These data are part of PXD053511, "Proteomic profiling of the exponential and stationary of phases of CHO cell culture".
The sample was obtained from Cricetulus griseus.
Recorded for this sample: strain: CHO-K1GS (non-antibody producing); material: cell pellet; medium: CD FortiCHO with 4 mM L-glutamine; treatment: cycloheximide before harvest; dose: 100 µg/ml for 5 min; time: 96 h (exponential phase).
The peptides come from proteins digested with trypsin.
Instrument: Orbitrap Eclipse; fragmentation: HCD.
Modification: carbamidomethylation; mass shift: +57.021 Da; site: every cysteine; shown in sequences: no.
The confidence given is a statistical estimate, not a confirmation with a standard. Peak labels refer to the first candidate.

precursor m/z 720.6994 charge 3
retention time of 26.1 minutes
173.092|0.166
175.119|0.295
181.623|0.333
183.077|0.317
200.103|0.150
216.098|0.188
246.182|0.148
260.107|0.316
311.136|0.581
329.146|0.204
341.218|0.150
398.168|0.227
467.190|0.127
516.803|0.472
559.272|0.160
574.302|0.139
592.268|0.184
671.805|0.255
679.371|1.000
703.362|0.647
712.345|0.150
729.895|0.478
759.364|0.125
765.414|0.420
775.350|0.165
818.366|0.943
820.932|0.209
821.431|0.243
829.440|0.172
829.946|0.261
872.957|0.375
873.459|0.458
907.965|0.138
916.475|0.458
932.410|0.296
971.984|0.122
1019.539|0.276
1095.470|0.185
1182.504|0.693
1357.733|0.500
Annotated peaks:
y2+ 246.182
y7+ 703.362
y10+ 1019.539
y11++ 574.302
y13+ 1357.733
y13++ 679.371
y14++ 729.895
y15++ 765.414
y16++ 829.440
y17++ 872.957
y18++ 916.475
b3+ 329.146
y16-NH3++ 820.932
y18-NH3++ 907.965
y19-NH3++ 971.984
b2-H2O+ 183.077
b3-H2O+ 311.136
b4-H2O+ 398.168
a2+ 173.092
internal-AQ 200.103
internal-QS 216.098
y16-NH3++ M+1 821.431
y16++ M+1 829.946
y17++ M+1 873.459
Plausible peptides:
* EAQSSQATPLQTSKPGSSEVK - 0.99
Modifications: none | Chemical formula: C89H150N26O36 | Calculated mass: 2159.0706 Da | Precursor error: +2.7 ppm | Bonds covered: 10 of 20 | Organism: Cricetulus griseus | Precursor neutral mass: 2159.076 Da